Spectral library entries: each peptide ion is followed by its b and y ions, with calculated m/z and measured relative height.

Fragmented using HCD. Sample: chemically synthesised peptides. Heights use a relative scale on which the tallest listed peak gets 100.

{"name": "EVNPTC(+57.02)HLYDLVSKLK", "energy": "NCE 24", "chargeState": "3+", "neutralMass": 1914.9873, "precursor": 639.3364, "msms": [
  {"mz": 147.113, "intensity": 6, "ion": "y1"},
  {"mz": 229.118, "intensity": 17, "ion": "b2"},
  {"mz": 260.197, "intensity": 3, "ion": "y2"},
  {"mz": 343.161, "intensity": 6, "ion": "b3"},
  {"mz": 344.242, "intensity": 3, "ion": "y6^2"},
  {"mz": 401.755, "intensity": 3, "ion": "y7^2"},
  {"mz": 475.324, "intensity": 9, "ion": "y4"},
  {"mz": 574.392, "intensity": 6, "ion": "y5"},
  {"mz": 608.358, "intensity": 4, "ion": "y10^2"},
  {"mz": 688.374, "intensity": 9, "ion": "y11^2"},
  {"mz": 738.898, "intensity": 8, "ion": "y12^2"},
  {"mz": 787.424, "intensity": 100, "ion": "y13^2"},
  {"mz": 802.503, "intensity": 6, "ion": "y7"},
  {"mz": 844.445, "intensity": 91, "ion": "y14^2"},
  {"mz": 885.448, "intensity": 3, "ion": "b15^2"},
  {"mz": 893.980, "intensity": 2, "ion": "y15^2"}
]}

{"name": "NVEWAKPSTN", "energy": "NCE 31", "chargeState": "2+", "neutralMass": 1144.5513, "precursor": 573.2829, "msms": [
  {"mz": 133.061, "intensity": 19, "ion": "y1"},
  {"mz": 214.119, "intensity": 84, "ion": "b2"},
  {"mz": 234.108, "intensity": 12, "ion": "y2"},
  {"mz": 321.140, "intensity": 3, "ion": "y3"},
  {"mz": 343.161, "intensity": 50, "ion": "b3"},
  {"mz": 402.206, "intensity": 4, "ion": "y7^2"},
  {"mz": 418.193, "intensity": 100, "ion": "y4"},
  {"mz": 516.261, "intensity": 2, "ion": "y9^2"},
  {"mz": 529.241, "intensity": 10, "ion": "b4"},
  {"mz": 546.288, "intensity": 50, "ion": "y5"},
  {"mz": 600.278, "intensity": 8, "ion": "b5"},
  {"mz": 617.325, "intensity": 60, "ion": "y6"},
  {"mz": 803.405, "intensity": 71, "ion": "y7"},
  {"mz": 912.457, "intensity": 1, "ion": "b8"},
  {"mz": 932.447, "intensity": 78, "ion": "y8"},
  {"mz": 1013.505, "intensity": 1, "ion": "b9"}
]}

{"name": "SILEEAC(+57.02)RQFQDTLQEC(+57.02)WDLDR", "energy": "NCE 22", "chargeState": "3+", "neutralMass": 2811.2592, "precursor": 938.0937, "msms": [
  {"mz": 175.119, "intensity": 33, "ion": "y1"},
  {"mz": 201.123, "intensity": 34, "ion": "b2"},
  {"mz": 290.146, "intensity": 19, "ion": "y2"},
  {"mz": 518.257, "intensity": 40, "ion": "y4"},
  {"mz": 544.264, "intensity": 21, "ion": "b9^2"},
  {"mz": 561.238, "intensity": 26, "ion": "y8^2"},
  {"mz": 617.780, "intensity": 34, "ion": "y9^2"},
  {"mz": 704.336, "intensity": 36, "ion": "y5"},
  {"mz": 789.865, "intensity": 85, "ion": "b13^2"},
  {"mz": 864.367, "intensity": 64, "ion": "y6"},
  {"mz": 910.436, "intensity": 75, "ion": "b15^2"},
  {"mz": 993.409, "intensity": 75, "ion": "y7"},
  {"mz": 1121.468, "intensity": 100, "ion": "y8"},
  {"mz": 1234.552, "intensity": 31, "ion": "y9"},
  {"mz": 1306.579, "intensity": 40, "ion": "y20^2"},
  {"mz": 1450.627, "intensity": 32, "ion": "y11"}
]}

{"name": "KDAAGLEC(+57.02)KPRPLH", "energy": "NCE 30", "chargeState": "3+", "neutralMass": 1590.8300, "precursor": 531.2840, "msms": [
  {"mz": 156.077, "intensity": 35, "ion": "y1"},
  {"mz": 244.129, "intensity": 9, "ion": "b2"},
  {"mz": 310.187, "intensity": 4, "ion": "y5^2"},
  {"mz": 315.166, "intensity": 4, "ion": "b3"},
  {"mz": 343.179, "intensity": 1, "ion": "b7^2"},
  {"mz": 366.214, "intensity": 4, "ion": "y3"},
  {"mz": 374.235, "intensity": 2, "ion": "y6^2"},
  {"mz": 386.203, "intensity": 4, "ion": "b4"},
  {"mz": 443.225, "intensity": 2, "ion": "b5"},
  {"mz": 454.250, "intensity": 20, "ion": "y7^2"},
  {"mz": 487.242, "intensity": 1, "ion": "b9^2"},
  {"mz": 518.771, "intensity": 5, "ion": "y8^2"},
  {"mz": 522.315, "intensity": 1, "ion": "y4"},
  {"mz": 556.309, "intensity": 6, "ion": "b6"},
  {"mz": 575.313, "intensity": 3, "ion": "y9^2"},
  {"mz": 603.824, "intensity": 22, "ion": "y10^2"},
  {"mz": 613.819, "intensity": 3, "ion": "b11^2"},
  {"mz": 619.367, "intensity": 50, "ion": "y5"},
  {"mz": 639.343, "intensity": 24, "ion": "y11^2"},
  {"mz": 662.346, "intensity": 1, "ion": "b12^2"},
  {"mz": 674.861, "intensity": 49, "ion": "y12^2"},
  {"mz": 685.352, "intensity": 9, "ion": "b7"},
  {"mz": 718.888, "intensity": 30, "ion": "b13^2"},
  {"mz": 732.375, "intensity": 100, "ion": "y13^2"},
  {"mz": 747.462, "intensity": 5, "ion": "y6"},
  {"mz": 845.382, "intensity": 8, "ion": "b8"},
  {"mz": 907.493, "intensity": 6, "ion": "y7"},
  {"mz": 1036.536, "intensity": 4, "ion": "y8"},
  {"mz": 1206.641, "intensity": 1, "ion": "y10"}
]}

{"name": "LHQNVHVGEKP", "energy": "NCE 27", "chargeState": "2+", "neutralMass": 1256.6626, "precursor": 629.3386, "msms": [
  {"mz": 116.071, "intensity": 4, "ion": "y1"},
  {"mz": 251.150, "intensity": 64, "ion": "b2"},
  {"mz": 379.209, "intensity": 10, "ion": "b3"},
  {"mz": 430.230, "intensity": 9, "ion": "y4"},
  {"mz": 504.267, "intensity": 11, "ion": "y9^2"},
  {"mz": 507.759, "intensity": 14, "ion": "b9^2"},
  {"mz": 571.807, "intensity": 100, "ion": "b10^2"},
  {"mz": 572.797, "intensity": 56, "ion": "y10^2"},
  {"mz": 666.357, "intensity": 9, "ion": "y6"},
  {"mz": 729.379, "intensity": 13, "ion": "b6"},
  {"mz": 765.425, "intensity": 9, "ion": "y7"},
  {"mz": 828.448, "intensity": 8, "ion": "b7"},
  {"mz": 879.468, "intensity": 15, "ion": "y8"},
  {"mz": 1007.527, "intensity": 42, "ion": "y9"},
  {"mz": 1014.512, "intensity": 16, "ion": "b9"},
  {"mz": 1142.607, "intensity": 11, "ion": "b10"}
]}

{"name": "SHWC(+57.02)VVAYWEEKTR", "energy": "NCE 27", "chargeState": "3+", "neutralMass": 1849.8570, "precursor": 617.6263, "msms": [
  {"mz": 175.119, "intensity": 7, "ion": "y1"},
  {"mz": 202.634, "intensity": 3, "ion": "y3^2"},
  {"mz": 225.098, "intensity": 100, "ion": "b2"},
  {"mz": 267.156, "intensity": 4, "ion": "y4^2"},
  {"mz": 276.167, "intensity": 7, "ion": "y2"},
  {"mz": 331.677, "intensity": 3, "ion": "y5^2"},
  {"mz": 335.642, "intensity": 6, "ion": "b5^2"},
  {"mz": 385.176, "intensity": 5, "ion": "b6^2"},
  {"mz": 404.262, "intensity": 8, "ion": "y3"},
  {"mz": 411.178, "intensity": 18, "ion": "b3"},
  {"mz": 420.695, "intensity": 7, "ion": "b7^2"},
  {"mz": 424.717, "intensity": 28, "ion": "y6^2"},
  {"mz": 502.226, "intensity": 7, "ion": "b8^2"},
  {"mz": 506.248, "intensity": 25, "ion": "y7^2"},
  {"mz": 533.304, "intensity": 27, "ion": "y4"},
  {"mz": 541.767, "intensity": 11, "ion": "y8^2"},
  {"mz": 571.208, "intensity": 14, "ion": "b4"},
  {"mz": 591.301, "intensity": 7, "ion": "y9^2"},
  {"mz": 595.266, "intensity": 2, "ion": "b9^2"},
  {"mz": 640.835, "intensity": 7, "ion": "y10^2"},
  {"mz": 662.347, "intensity": 55, "ion": "y5"},
  {"mz": 670.277, "intensity": 26, "ion": "b5"},
  {"mz": 720.851, "intensity": 35, "ion": "y11^2"},
  {"mz": 769.345, "intensity": 20, "ion": "b6"},
  {"mz": 813.890, "intensity": 94, "ion": "y12^2"},
  {"mz": 840.382, "intensity": 35, "ion": "b7"},
  {"mz": 848.426, "intensity": 51, "ion": "y6"},
  {"mz": 1003.445, "intensity": 25, "ion": "b8"},
  {"mz": 1011.489, "intensity": 22, "ion": "y7"},
  {"mz": 1082.526, "intensity": 28, "ion": "y8"},
  {"mz": 1181.595, "intensity": 9, "ion": "y9"},
  {"mz": 1189.525, "intensity": 3, "ion": "b9"},
  {"mz": 1280.663, "intensity": 5, "ion": "y10"}
]}

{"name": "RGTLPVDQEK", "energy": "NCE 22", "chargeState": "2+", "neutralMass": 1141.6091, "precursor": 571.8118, "msms": [
  {"mz": 147.113, "intensity": 34, "ion": "y1"},
  {"mz": 276.155, "intensity": 19, "ion": "y2"},
  {"mz": 370.208, "intensity": 5, "ion": "b7^2"},
  {"mz": 404.214, "intensity": 64, "ion": "y3"},
  {"mz": 428.262, "intensity": 31, "ion": "b4"},
  {"mz": 434.238, "intensity": 3, "ion": "b8^2"},
  {"mz": 498.759, "intensity": 12, "ion": "b9^2"},
  {"mz": 519.241, "intensity": 15, "ion": "y4"},
  {"mz": 624.383, "intensity": 26, "ion": "b6"},
  {"mz": 715.362, "intensity": 19, "ion": "y6"},
  {"mz": 739.410, "intensity": 100, "ion": "b7"},
  {"mz": 867.468, "intensity": 28, "ion": "b8"},
  {"mz": 986.515, "intensity": 6, "ion": "y9"},
  {"mz": 996.511, "intensity": 45, "ion": "b9"}
]}

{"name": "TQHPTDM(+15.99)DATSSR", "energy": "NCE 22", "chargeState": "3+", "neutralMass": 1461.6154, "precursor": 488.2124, "msms": [
  {"mz": 175.119, "intensity": 1, "ion": "y1"},
  {"mz": 225.619, "intensity": 6, "ion": "y4^2"},
  {"mz": 230.114, "intensity": 9, "ion": "b2"},
  {"mz": 261.138, "intensity": 2, "ion": "y5^2"},
  {"mz": 262.151, "intensity": 4, "ion": "y2"},
  {"mz": 340.654, "intensity": 6, "ion": "b6^2"},
  {"mz": 349.183, "intensity": 30, "ion": "y3"},
  {"mz": 367.172, "intensity": 12, "ion": "b3"},
  {"mz": 392.169, "intensity": 8, "ion": "y7^2"},
  {"mz": 414.171, "intensity": 13, "ion": "b7^2"},
  {"mz": 449.682, "intensity": 5, "ion": "y8^2"},
  {"mz": 450.231, "intensity": 100, "ion": "y4"},
  {"mz": 471.685, "intensity": 60, "ion": "b8^2"},
  {"mz": 507.203, "intensity": 22, "ion": "b9^2"},
  {"mz": 521.268, "intensity": 25, "ion": "y5"},
  {"mz": 548.732, "intensity": 18, "ion": "y10^2"},
  {"mz": 557.727, "intensity": 6, "ion": "b10^2"},
  {"mz": 565.273, "intensity": 4, "ion": "b5"},
  {"mz": 617.262, "intensity": 10, "ion": "y11^2"},
  {"mz": 636.295, "intensity": 24, "ion": "y6"},
  {"mz": 680.300, "intensity": 11, "ion": "b6"},
  {"mz": 681.291, "intensity": 4, "ion": "y12^2"},
  {"mz": 783.330, "intensity": 2, "ion": "y7"},
  {"mz": 827.335, "intensity": 4, "ion": "b7"},
  {"mz": 942.362, "intensity": 12, "ion": "b8"},
  {"mz": 1013.399, "intensity": 4, "ion": "b9"}
]}

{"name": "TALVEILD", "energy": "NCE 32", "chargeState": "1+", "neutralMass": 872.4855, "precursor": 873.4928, "msms": [
  {"mz": 173.092, "intensity": 29, "ion": "b2"},
  {"mz": 247.129, "intensity": 21, "ion": "y2"},
  {"mz": 286.176, "intensity": 100, "ion": "b3"},
  {"mz": 385.245, "intensity": 43, "ion": "b4"},
  {"mz": 514.287, "intensity": 87, "ion": "b5"},
  {"mz": 627.371, "intensity": 21, "ion": "b6"}
]}

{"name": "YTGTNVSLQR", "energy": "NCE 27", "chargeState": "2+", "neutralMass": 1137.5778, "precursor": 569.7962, "msms": [
  {"mz": 175.119, "intensity": 6, "ion": "y1"},
  {"mz": 265.118, "intensity": 38, "ion": "b2"},
  {"mz": 303.178, "intensity": 6, "ion": "y2"},
  {"mz": 322.140, "intensity": 2, "ion": "b3"},
  {"mz": 358.706, "intensity": 2, "ion": "y6^2"},
  {"mz": 409.230, "intensity": 1, "ion": "y7^2"},
  {"mz": 416.262, "intensity": 6, "ion": "y3"},
  {"mz": 423.187, "intensity": 4, "ion": "b4"},
  {"mz": 437.741, "intensity": 3, "ion": "y8^2"},
  {"mz": 488.265, "intensity": 11, "ion": "y9^2"},
  {"mz": 503.294, "intensity": 50, "ion": "y4"},
  {"mz": 537.230, "intensity": 2, "ion": "b5"},
  {"mz": 602.362, "intensity": 16, "ion": "y5"},
  {"mz": 636.299, "intensity": 5, "ion": "b6"},
  {"mz": 716.405, "intensity": 25, "ion": "y6"},
  {"mz": 817.453, "intensity": 12, "ion": "y7"},
  {"mz": 874.474, "intensity": 100, "ion": "y8"},
  {"mz": 975.522, "intensity": 19, "ion": "y9"}
]}

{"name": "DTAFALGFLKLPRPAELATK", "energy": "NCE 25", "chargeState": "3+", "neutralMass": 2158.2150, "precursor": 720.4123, "msms": [
  {"mz": 147.113, "intensity": 15, "ion": "y1"},
  {"mz": 217.082, "intensity": 10, "ion": "b2"},
  {"mz": 248.160, "intensity": 9, "ion": "y2"},
  {"mz": 288.119, "intensity": 19, "ion": "b3"},
  {"mz": 432.282, "intensity": 5, "ion": "y4"},
  {"mz": 435.187, "intensity": 14, "ion": "b4"},
  {"mz": 506.225, "intensity": 22, "ion": "b5"},
  {"mz": 548.330, "intensity": 16, "ion": "y10^2"},
  {"mz": 589.334, "intensity": 7, "ion": "b11^2"},
  {"mz": 619.309, "intensity": 14, "ion": "b6"},
  {"mz": 668.919, "intensity": 11, "ion": "y12^2"},
  {"mz": 742.453, "intensity": 14, "ion": "y13^2"},
  {"mz": 770.964, "intensity": 100, "ion": "y14^2"},
  {"mz": 827.506, "intensity": 66, "ion": "y15^2"},
  {"mz": 863.025, "intensity": 73, "ion": "y16^2"},
  {"mz": 936.559, "intensity": 32, "ion": "y17^2"},
  {"mz": 956.538, "intensity": 17, "ion": "b18^2"},
  {"mz": 972.077, "intensity": 20, "ion": "y18^2"},
  {"mz": 1007.062, "intensity": 8, "ion": "b19^2"}
]}

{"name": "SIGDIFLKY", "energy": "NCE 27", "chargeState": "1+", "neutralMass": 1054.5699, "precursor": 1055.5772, "msms": [
  {"mz": 201.123, "intensity": 10, "ion": "b2"},
  {"mz": 258.145, "intensity": 6, "ion": "b3"},
  {"mz": 310.176, "intensity": 43, "ion": "y2"},
  {"mz": 373.172, "intensity": 47, "ion": "b4"},
  {"mz": 423.260, "intensity": 27, "ion": "y3"},
  {"mz": 486.256, "intensity": 43, "ion": "b5"},
  {"mz": 570.329, "intensity": 59, "ion": "y4"},
  {"mz": 633.324, "intensity": 100, "ion": "b6"},
  {"mz": 683.413, "intensity": 31, "ion": "y5"},
  {"mz": 746.408, "intensity": 62, "ion": "b7"},
  {"mz": 798.440, "intensity": 5, "ion": "y6"},
  {"mz": 855.461, "intensity": 30, "ion": "y7"},
  {"mz": 874.503, "intensity": 34, "ion": "b8"}
]}